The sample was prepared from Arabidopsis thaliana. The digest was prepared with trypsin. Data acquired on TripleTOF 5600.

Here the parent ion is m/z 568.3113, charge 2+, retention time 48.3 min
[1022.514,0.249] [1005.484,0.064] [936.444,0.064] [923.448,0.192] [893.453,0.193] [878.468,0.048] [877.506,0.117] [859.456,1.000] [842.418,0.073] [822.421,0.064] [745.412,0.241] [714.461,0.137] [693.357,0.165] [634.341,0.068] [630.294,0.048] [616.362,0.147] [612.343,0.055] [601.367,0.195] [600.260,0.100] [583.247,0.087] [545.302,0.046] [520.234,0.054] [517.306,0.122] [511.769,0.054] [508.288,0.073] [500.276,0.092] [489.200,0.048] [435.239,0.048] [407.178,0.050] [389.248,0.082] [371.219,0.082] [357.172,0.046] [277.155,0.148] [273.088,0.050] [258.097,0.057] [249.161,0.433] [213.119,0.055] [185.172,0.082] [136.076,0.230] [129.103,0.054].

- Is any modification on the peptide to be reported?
  No.

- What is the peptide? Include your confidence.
  LYNEVQELK
Conf.: 0.99

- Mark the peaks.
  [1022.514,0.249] [y8] [1005.484,0.064] [y8-NH3] [936.444,0.064] [?] [923.448,0.192] [?] [893.453,0.193] [?] [878.468,0.048] [?] [877.506,0.117] [?] [859.456,1.000] [y7] [842.418,0.073] [y7-NH3] [822.421,0.064] [?] [745.412,0.241] [y6] [714.461,0.137] [?] [693.357,0.165] [?] [634.341,0.068] [?] [630.294,0.048] [?] [616.362,0.147] [y5] [612.343,0.055] [?] [601.367,0.195] [?] [600.260,0.100] [?] [583.247,0.087] [?] [545.302,0.046] [?] [520.234,0.054] [b4] [517.306,0.122] [y4] [511.769,0.054] [y8 2+] [508.288,0.073] [?] [500.276,0.092] [y4-NH3] [489.200,0.048] [?] [435.239,0.048] [?] [407.178,0.050] [?] [389.248,0.082] [?] [371.219,0.082] [?] [357.172,0.046] [?] [277.155,0.148] [b2] [273.088,0.050] [?] [258.097,0.057] [?] [249.161,0.433] [a2] [213.119,0.055] [?] [185.172,0.082] [?] [136.076,0.230] [immonium Y] [129.103,0.054] [y1-H2O].